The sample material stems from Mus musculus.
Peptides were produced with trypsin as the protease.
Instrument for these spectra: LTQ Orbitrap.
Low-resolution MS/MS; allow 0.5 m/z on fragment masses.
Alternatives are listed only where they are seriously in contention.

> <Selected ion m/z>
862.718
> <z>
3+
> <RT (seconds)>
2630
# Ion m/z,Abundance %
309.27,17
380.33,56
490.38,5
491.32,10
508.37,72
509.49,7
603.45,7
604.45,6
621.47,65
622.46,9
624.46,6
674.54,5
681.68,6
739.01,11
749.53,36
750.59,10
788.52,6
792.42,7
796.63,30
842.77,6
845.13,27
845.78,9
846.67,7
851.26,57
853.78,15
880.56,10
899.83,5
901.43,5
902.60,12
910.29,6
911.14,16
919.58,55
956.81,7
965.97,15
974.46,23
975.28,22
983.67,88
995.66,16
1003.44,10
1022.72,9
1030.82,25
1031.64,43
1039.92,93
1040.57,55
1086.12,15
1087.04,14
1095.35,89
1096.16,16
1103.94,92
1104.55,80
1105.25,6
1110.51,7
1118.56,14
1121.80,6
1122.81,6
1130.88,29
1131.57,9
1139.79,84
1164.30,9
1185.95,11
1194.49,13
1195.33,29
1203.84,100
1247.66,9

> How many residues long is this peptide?
22 residues in total.

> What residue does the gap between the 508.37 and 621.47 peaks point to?
With a residue mass of 113.08, leucine or isoleucine (L/I) matches the gap of 113.10.

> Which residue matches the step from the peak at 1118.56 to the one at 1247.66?
Measured gap 129.10 versus residue mass 129.04: a match to glutamate (E).

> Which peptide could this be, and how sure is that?
* R[+6.0201]PSPDDDLTDEDNDDMQLQAQR[+6.0201] | 99%

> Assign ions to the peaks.
309.27 y2
380.33 y3
490.38 y4-H2O
491.32 y4-NH3
508.37 y4
509.49 y4 M+1
603.45 y5-H2O
621.47 y5
622.46 y5 M+1
624.46 b11²⁺
674.54 b6
739.01 b13²⁺
749.53 y6
750.59 y6 M+1
792.42 y13²⁺
796.63 b14²⁺
845.13 b15-H2O²⁺
853.78 b15²⁺
880.56 y7
902.60 b8
919.58 b16²⁺
974.46 b17-H2O²⁺
983.67 b17²⁺
995.66 y8
1003.44 b9
1039.92 b18²⁺
1103.94 b19²⁺
1110.51 y9
1118.56 b10
1139.79 b20²⁺
1164.30 y20²⁺
1194.49 b21-H2O²⁺
1203.84 b21²⁺
1247.66 b11

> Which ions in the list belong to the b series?
b6, b8, b9, b10, b11, b13, b14, b15, b16, b17, b18, b19, b20 and b21.

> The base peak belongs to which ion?
The annotation at m/z 1203.84 is b21²⁺, which stands for the first 21 residues (RPSPDDDLTDEDNDDMQLQAQ), charge 2+.